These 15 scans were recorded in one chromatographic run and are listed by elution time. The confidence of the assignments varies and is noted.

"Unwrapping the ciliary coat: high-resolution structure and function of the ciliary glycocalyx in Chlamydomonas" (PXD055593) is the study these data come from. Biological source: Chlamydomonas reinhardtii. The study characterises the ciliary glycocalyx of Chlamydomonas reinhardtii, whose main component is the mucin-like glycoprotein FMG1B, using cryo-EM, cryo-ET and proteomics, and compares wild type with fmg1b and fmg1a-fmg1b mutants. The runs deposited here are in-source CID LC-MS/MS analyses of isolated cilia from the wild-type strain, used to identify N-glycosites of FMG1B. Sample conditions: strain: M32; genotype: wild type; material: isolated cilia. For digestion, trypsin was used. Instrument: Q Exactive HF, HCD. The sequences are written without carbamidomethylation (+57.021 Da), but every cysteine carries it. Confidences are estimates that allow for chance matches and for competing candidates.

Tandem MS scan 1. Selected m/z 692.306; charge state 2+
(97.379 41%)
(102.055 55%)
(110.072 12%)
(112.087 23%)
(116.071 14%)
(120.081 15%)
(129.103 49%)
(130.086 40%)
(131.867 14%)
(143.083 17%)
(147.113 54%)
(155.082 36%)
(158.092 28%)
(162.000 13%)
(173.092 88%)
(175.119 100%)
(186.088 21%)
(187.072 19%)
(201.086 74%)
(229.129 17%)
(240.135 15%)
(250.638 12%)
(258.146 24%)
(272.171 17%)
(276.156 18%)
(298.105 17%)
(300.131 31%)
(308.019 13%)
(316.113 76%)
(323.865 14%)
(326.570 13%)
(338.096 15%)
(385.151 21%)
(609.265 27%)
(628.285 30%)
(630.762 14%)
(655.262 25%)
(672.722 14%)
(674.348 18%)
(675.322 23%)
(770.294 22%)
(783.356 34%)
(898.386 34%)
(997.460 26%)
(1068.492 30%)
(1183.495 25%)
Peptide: AEDAVDAAAASNEK + a sodium ion in place of a proton (+21.982 Da) (site open)
Conf.: 40%
Assigned peaks: 102.055 immonium E, 129.103 y1-H2O, 130.086 y1-NH3, 147.113 y1, 173.092 a2, 201.086 b2, 298.105 b3-H2O, 316.113 b3, 783.356 y8, 898.386 y9, 997.460 y10, 1068.492 y11

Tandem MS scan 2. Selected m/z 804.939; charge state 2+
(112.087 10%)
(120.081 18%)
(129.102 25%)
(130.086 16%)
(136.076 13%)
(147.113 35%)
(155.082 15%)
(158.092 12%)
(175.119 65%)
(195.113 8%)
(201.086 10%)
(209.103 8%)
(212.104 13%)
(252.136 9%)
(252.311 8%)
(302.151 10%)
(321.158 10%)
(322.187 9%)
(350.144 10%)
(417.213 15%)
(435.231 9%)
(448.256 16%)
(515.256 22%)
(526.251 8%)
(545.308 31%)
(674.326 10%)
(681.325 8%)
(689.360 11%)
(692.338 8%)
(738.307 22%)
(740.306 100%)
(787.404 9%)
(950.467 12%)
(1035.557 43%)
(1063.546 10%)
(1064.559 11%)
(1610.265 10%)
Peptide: AEASRPPPGSLPPGFK via the M+1 peak
Conf.: 90%
PTMs: none; Matched intensity: 44%; Stretches of unproven order: A1-E2, A3-R5, P6-S10, P13-F15
Assigned peaks: 112.087 immonium R-NH3, 120.081 immonium F, 129.102 y1-H2O, 130.086 y1-NH3, 147.113 y1, 201.086 b2, 252.136 int. PPG, 302.151 int. PGF, 448.256 y4, 515.256 b5, 545.308 y5, 692.338 b7-NH3, 950.467 b10, 1035.557 a11, 1063.546 b11, 1064.559 b11 iso1

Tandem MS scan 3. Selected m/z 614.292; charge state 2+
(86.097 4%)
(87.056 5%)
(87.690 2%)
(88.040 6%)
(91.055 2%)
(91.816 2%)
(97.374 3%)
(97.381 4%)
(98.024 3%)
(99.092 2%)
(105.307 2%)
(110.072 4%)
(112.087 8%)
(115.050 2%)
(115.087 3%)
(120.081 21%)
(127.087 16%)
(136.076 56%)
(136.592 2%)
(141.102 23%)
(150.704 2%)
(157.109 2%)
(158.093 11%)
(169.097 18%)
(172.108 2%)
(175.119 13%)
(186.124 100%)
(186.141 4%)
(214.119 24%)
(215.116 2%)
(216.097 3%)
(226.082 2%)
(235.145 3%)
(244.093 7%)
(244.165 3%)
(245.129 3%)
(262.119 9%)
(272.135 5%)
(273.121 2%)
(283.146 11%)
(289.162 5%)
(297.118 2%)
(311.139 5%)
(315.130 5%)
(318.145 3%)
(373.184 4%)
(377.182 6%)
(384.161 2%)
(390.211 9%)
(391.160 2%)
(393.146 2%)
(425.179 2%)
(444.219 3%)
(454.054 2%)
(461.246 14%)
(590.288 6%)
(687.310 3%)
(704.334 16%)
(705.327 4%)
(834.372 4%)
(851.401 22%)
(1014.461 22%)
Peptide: NVYFNEATGGR
Conf.: 99%
PTMs: none; Matched intensity: 76%; Stretches of unproven order: N1-V2
Assigned peaks: 87.056 a1, 112.087 immonium R-NH3, 115.050 int. GG, 120.081 immonium F, 136.076 immonium Y, 157.109 y1-H2O, 158.093 y1-NH3, 175.119 y1, 186.124 a2, 214.119 b2, 215.116 y2-NH3, 216.097 int. TGG, 226.082 int. NE-H2O, 244.093 int. NE, 262.119 int. FN, 272.135 y3-NH3, 283.146 int. YF-CO, 289.162 y3, 297.118 int. NEA-H2O, 311.139 int. YF, 315.130 int. NEA, 373.184 y4-NH3, 377.182 b3, 390.211 y4, 391.160 int. FNE, 425.179 int. YFN, 444.219 y5-NH3, 461.246 y5, 590.288 y6, 687.310 y7-NH3, 704.334 y7, 834.372 y8-NH3, 851.401 y8, 1014.461 y9

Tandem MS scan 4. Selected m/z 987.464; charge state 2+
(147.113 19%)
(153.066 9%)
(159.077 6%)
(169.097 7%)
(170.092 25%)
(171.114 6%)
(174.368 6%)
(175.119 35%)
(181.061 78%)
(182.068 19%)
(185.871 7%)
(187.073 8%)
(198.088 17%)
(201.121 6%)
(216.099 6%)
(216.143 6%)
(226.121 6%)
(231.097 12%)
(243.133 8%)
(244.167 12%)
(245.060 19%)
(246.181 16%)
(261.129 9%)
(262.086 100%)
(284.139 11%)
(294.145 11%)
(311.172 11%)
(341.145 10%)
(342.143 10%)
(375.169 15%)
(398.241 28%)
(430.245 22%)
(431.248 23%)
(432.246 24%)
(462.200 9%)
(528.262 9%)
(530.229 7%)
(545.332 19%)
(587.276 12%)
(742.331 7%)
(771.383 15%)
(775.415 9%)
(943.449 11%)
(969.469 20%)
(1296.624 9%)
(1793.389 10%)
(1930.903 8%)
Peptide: NM(ox)LSSQGSFTETELGEVK via the M+1 peak
Conf.: 90%
Next best: NM(ox)LSSQ(deam)GSFTETELGEVK 5%
Deamidation and a 13C precursor both add about 1 Da.
PTMs: oxidation on M2; Matched intensity: 36%; Stretches of unproven order: N1-M2, S5-Q6, G7-E11, T12-E13, G15-E16
Assigned peaks for the leading candidate: 147.113 y1, 198.088 b2-CH4SO, 245.060 b2-NH3, 246.181 y2, 262.086 b2, 311.172 b3-CH4SO, 375.169 b3, 432.246 y4, 462.200 b4, 545.332 y5, 775.415 y7, 1296.624 y12

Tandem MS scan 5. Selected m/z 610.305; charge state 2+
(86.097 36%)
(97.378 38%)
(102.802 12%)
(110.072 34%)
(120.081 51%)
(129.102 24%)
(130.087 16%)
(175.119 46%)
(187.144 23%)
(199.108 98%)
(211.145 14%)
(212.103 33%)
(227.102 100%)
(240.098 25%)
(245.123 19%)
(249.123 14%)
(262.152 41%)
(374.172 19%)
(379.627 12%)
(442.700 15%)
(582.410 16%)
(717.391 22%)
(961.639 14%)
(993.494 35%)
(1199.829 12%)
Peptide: PEFEGVVAESR
Conf.: 99%
PTMs: none; Matched intensity: 56%; Stretches of unproven order: P1-E2, G5-E9
Assigned peaks: 120.081 immonium F, 175.119 y1, 199.108 a2, 227.102 b2, 245.123 y2-NH3, 262.152 y2, 374.172 b3, 717.391 y7, 993.494 y9

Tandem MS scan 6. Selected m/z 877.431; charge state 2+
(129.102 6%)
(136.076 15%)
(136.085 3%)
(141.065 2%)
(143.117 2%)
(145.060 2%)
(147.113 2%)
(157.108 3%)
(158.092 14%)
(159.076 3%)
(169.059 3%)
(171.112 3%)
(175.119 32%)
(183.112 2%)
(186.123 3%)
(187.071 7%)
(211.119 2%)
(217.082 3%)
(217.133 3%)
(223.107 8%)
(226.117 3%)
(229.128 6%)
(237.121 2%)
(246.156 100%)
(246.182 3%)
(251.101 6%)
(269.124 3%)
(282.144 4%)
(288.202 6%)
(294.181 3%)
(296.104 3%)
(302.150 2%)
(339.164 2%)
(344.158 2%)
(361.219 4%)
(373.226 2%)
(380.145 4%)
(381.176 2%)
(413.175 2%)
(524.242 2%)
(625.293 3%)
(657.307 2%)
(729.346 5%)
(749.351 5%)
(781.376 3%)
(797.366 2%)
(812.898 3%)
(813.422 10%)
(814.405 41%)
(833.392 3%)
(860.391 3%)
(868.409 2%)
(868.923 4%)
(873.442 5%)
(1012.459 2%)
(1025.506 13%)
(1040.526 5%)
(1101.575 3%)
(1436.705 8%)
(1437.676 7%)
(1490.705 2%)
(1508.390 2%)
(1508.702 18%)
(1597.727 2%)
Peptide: EGLGSERPFGVTYDAR
Conf.: 99%
PTMs: none; Matched intensity: 64%; Stretches of unproven order: L3-R7, P8-F9, G10-V11, Y13-D14
Assigned peaks: 136.076 immonium Y, 143.117 int. GL-CO, 145.060 int. GS, 157.108 y1-H2O, 158.092 y1-NH3, 159.076 a2, 169.059 b2-H2O, 171.112 int. GL, 175.119 y1, 187.071 b2, 217.082 int. SE, 229.128 y2-NH3, 246.156 y2, 282.144 b3-H2O, 302.150 int. PFG, 339.164 b4-H2O, 344.158 y3-NH3, 380.145 int. TYD, 524.242 y4, 625.293 y5, 729.346 b7, 781.376 y7, 812.898 y15++, 868.409 precursor-H2O++, 868.923 precursor-NH3++, 1025.506 y9, 1436.705 y13-H2O, 1437.676 y13-NH3, 1490.705 b14-H2O, 1508.702 b14

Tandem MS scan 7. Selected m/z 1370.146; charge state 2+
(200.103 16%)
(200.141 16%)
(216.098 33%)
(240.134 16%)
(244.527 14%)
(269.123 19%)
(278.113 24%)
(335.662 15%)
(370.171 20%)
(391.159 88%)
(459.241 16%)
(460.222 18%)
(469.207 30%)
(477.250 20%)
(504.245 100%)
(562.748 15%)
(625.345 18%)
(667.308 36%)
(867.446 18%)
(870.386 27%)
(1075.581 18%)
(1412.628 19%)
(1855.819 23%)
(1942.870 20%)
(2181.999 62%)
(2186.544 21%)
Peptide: NTAGAAAPAASGEASVTAEQLMYSAGGER via the M+1 peak
Conf.: 60%
Assigned peaks: 200.103 int. AGA, 216.098 b2, 240.134 int. AAP, 269.123 b3-H2O, 469.207 b6-NH3, 870.386 y8, 1412.628 y13, 1855.819 y18, 1942.870 y19, 2181.999 y22

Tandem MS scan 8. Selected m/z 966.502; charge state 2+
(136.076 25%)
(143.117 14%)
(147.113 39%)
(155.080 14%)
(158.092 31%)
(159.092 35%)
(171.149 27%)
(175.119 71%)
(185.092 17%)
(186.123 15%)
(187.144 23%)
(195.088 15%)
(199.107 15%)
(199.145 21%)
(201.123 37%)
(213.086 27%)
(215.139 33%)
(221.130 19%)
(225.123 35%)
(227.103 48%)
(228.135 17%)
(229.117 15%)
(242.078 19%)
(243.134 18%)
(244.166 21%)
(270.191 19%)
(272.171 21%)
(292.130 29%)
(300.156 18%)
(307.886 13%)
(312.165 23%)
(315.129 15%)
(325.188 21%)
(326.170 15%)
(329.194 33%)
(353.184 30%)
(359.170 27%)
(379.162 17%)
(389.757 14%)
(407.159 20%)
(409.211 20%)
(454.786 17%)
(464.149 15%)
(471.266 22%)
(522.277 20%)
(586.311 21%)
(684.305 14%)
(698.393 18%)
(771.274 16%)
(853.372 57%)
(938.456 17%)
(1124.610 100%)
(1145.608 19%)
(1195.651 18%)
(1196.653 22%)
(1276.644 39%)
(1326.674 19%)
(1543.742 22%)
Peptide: VVDSGFMAPEVTINAAPGR via the M+1 peak
Conf.: 90%
PTMs: none; Matched intensity: 33%; Stretches of unproven order: D3-F6, P9-T12, I13-N14, P17-G18
Assigned peaks: 158.092 y1-NH3, 171.149 a2, 175.119 y1, 199.145 b2, 292.130 int. SGF, 312.165 y3-NH3, 326.170 int. PEV, 329.194 y3, 407.159 int. DSGF, 471.266 y5, 698.393 y7, 1124.610 y11, 1195.651 y12, 1196.653 y12 iso1, 1326.674 y13

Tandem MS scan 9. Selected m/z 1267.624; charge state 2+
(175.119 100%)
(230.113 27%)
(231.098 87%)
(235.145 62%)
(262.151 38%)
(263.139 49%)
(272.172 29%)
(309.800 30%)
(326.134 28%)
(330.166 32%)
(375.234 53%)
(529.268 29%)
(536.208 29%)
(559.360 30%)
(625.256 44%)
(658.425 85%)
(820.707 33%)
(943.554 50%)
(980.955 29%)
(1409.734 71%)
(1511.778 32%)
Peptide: YVTEVDSTQDTSTYGLDVAILSR via the M+1 peak
Conf.: 85%
PTMs: none; Matched intensity: 63%; Stretches of unproven order: Y1-V2, T3-Y14, G15-D17, A19-I20
Assigned peaks: 175.119 y1, 230.113 int. TQ, 231.098 int. TE, 235.145 a2, 262.151 y2, 263.139 b2, 330.166 int. VTE, 375.234 y3, 559.360 y5, 658.425 y6, 943.554 y9

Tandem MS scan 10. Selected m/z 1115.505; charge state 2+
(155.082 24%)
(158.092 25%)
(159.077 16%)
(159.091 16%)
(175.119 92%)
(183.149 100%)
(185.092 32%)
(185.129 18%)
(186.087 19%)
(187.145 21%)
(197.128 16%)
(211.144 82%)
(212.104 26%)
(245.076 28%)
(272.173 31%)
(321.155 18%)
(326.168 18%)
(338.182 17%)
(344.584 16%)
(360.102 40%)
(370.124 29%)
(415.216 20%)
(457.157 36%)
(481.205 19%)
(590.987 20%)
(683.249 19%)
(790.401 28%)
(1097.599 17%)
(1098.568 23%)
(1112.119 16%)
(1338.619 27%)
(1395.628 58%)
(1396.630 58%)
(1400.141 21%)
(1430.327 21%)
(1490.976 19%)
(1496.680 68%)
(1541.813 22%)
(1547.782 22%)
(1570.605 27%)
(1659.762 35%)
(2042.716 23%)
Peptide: DEDPLYTGPSNSYAFFSYR via the M+1 peak
Conf.: 99%
PTMs: none; Matched intensity: 43%; Stretches of unproven order: D1-E2, P9-Y13, A14-S17
Assigned peaks: 158.092 y1-NH3, 175.119 y1, 245.076 b2, 321.155 y2-NH3, 326.168 int. DPL, 338.182 y2, 360.102 b3, 457.157 b4, 790.401 y6, 1338.619 y11, 1395.628 y12, 1396.630 y12 iso1, 1496.680 y13, 1659.762 y14

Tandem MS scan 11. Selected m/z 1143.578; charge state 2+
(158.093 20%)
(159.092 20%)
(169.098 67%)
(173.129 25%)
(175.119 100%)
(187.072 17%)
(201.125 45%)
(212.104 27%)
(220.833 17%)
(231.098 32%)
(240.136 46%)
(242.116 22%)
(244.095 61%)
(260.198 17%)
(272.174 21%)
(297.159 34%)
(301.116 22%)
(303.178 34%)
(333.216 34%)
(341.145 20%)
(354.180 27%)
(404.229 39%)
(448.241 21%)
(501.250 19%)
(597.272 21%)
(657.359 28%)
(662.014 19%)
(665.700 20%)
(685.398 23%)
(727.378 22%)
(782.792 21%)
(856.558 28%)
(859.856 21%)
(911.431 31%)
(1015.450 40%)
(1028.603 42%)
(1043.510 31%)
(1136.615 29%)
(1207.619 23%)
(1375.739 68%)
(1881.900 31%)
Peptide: PAAGGEGGEGKPAAGGFSNLLDSVK
Conf.: 90%
PTMs: none; Matched intensity: 39%; Stretches of unproven order: P1-A2, E6-G8, E9-K11, P12-A13, G15-L21, S23-K25
Assigned peaks: 169.098 b2, 240.136 b3, 244.095 int. GGE, 297.159 b4, 301.116 int. GGEG, 333.216 y3, 354.180 b5, 448.241 y4, 501.250 int. PAAGGF, 597.272 b8, 911.431 b11, 1136.615 y11, 1207.619 y12, 1375.739 y14

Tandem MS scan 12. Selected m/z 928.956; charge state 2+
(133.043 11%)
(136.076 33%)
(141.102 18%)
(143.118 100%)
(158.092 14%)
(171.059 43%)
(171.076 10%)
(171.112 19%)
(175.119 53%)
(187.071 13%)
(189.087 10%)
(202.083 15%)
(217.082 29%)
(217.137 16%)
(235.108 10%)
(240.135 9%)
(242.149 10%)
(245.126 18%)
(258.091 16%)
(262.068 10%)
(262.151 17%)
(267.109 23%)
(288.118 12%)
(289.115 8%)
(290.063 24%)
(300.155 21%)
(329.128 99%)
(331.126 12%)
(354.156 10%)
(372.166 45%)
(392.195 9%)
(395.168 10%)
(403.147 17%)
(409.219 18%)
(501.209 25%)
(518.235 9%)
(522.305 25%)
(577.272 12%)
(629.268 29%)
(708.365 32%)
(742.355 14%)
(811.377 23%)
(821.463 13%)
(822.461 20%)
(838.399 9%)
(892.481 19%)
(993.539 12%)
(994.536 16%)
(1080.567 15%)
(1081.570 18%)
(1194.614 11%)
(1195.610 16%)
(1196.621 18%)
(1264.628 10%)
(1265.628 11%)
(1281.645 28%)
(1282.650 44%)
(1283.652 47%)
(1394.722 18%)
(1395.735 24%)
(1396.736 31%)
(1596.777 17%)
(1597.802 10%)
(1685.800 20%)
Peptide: AVCMISNSTAIGEIFSR via the M+1 peak
Conf.: 90%
PTMs: only the fixed ones; Matched intensity: 54%; Stretches of unproven order: A1-V2, C3-M4, G12-E13
Assigned peaks: 133.043 immonium C(cam), 143.118 a2, 158.092 y1-NH3, 171.112 b2, 175.119 y1, 242.149 int. AIG, 245.126 y2-NH3, 262.151 y2, 289.115 int. SNS, 300.155 int. IGE, 392.195 y3-NH3, 409.219 y3, 522.305 y4, 708.365 y6, 821.463 y7, 822.461 y7 iso1, 892.481 y8, 993.539 y9, 994.536 y9 iso1, 1080.567 y10, 1081.570 y10 iso1, 1194.614 y11, 1195.610 y11 iso1, 1196.621 y11 iso2, 1264.628 y12-NH3, 1265.628 y12-NH3 iso1, 1281.645 y12, 1282.650 y12 iso1, 1283.652 y12 iso2, 1394.722 y13, 1395.735 y13 iso1, 1396.736 y13 iso2, 1685.800 y15

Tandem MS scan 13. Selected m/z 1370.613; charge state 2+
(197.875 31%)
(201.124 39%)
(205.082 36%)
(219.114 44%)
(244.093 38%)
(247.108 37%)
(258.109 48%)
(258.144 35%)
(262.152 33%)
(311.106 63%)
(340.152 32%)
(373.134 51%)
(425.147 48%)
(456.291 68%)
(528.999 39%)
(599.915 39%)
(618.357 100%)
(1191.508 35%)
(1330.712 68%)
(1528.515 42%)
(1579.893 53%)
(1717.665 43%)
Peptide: M(ox)YNFDTEDN(deam)YVLNLEQDSGLVSR via the M+1 peak
Conf.: 45%
Next best: M(ox)YNFDTEDNYVLNLEQDSGLVSR via the M+2 peak 10%
Deamidation and a 13C precursor both add about 1 Da.
Assigned peaks for the leading candidate: 247.108 b2-CH4SO, 258.144 int. SGL, 262.152 y2, 311.106 b2, 373.134 int. EQD, 425.147 b3, 456.291 y4-H2O, 618.357 y6, 1330.712 y12

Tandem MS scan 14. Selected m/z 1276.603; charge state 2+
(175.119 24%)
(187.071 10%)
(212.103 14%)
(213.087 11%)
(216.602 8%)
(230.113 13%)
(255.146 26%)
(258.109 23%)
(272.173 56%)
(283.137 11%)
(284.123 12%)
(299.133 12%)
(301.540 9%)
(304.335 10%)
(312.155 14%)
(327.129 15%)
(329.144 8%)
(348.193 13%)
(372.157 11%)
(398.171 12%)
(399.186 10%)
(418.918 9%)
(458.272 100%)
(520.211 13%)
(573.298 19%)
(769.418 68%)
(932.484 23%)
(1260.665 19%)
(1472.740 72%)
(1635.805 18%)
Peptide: AADANSASQTYPDQSLYPVDSVPR
Conf.: 90%
PTMs: none; Matched intensity: 78%; Stretches of unproven order: A1-D3, N5-T10, P12-D13, Q14-L16, P18-V19, S21-V22
Assigned peaks: 175.119 y1, 187.071 int. AD, 213.087 int. PD, 230.113 a3, 255.146 y2-NH3, 258.109 b3, 272.173 y2, 312.155 int. PVD, 329.144 b4, 399.186 int. PVDS, 458.272 y4, 573.298 y5, 769.418 y7, 932.484 y8, 1260.665 y11, 1472.740 y13, 1635.805 y14

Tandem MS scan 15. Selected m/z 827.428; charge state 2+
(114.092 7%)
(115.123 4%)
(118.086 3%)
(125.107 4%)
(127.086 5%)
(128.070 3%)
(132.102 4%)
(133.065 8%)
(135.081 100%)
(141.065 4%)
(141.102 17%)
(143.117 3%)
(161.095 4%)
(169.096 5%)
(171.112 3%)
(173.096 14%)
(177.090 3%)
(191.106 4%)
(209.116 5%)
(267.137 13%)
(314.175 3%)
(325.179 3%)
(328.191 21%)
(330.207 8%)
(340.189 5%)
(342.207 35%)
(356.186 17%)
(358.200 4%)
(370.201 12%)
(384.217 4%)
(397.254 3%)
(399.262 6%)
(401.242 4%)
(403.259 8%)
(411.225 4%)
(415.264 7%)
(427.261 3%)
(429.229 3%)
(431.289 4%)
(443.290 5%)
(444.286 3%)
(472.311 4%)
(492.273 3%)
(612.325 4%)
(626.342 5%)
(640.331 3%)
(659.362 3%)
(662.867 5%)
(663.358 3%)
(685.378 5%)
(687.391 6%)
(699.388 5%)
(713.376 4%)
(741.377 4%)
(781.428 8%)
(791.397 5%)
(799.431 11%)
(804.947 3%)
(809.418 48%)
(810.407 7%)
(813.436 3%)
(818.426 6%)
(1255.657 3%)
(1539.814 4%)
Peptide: IDLSWTFWPPPPPT
Conf.: 30%
Next best: GGGGGGGGRPQTGGGRGRR 20%
Different peptides fit this precursor.
Assigned peaks for the leading candidate: 314.175 y3, 342.207 b3, 401.242 a4, 411.225 y4, 429.229 b4, 791.397 y7, 818.426 precursor-H2O++